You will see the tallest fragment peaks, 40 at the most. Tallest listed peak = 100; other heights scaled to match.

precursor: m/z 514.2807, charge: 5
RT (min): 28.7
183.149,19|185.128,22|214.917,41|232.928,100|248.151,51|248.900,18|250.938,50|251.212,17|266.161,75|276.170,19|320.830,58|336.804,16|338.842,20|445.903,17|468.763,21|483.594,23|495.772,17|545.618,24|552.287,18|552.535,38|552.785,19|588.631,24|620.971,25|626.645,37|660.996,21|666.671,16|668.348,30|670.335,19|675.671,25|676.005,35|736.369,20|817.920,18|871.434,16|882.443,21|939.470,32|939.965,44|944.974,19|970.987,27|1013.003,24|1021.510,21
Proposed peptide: HKSEVAHRFKDLGEENFKALVL (fairly confident)
Modifications: none
Chemical formula: C116H183N33O33
Theoretical neutral mass: 2566.3656 Da
Error: +0.6 ppm
Matched intensity: 41%
Bonds covered: 7 of 21
Protein match: Albumin (ALB, P02768)
Location: 27-48
Taxon: Homo sapiens
Neutral mass: 2566.367 Da
Ions assigned: b2-H2O (248.151) | b2 (266.161) | b11+++ (445.903) | b12+++ (483.594) | b14+++ (545.618) | b15+++ (588.631) | b16+++ (626.645) | b11++ (668.348) | b17+++ (675.671) | b17+++ 13C (676.005) | b14++ (817.920) | b15++ (882.443) | b16++ (939.470) | b16++ 13C (939.965) | b17++ (1013.003)

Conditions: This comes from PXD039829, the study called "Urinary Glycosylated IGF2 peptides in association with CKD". The sample was taken from Homo sapiens. Recorded for this sample: material: urine; method: CE-MS/MS, Orbitrap Velos, positive mode, HCD. Take into account that no protease digestion was applied to these peptides.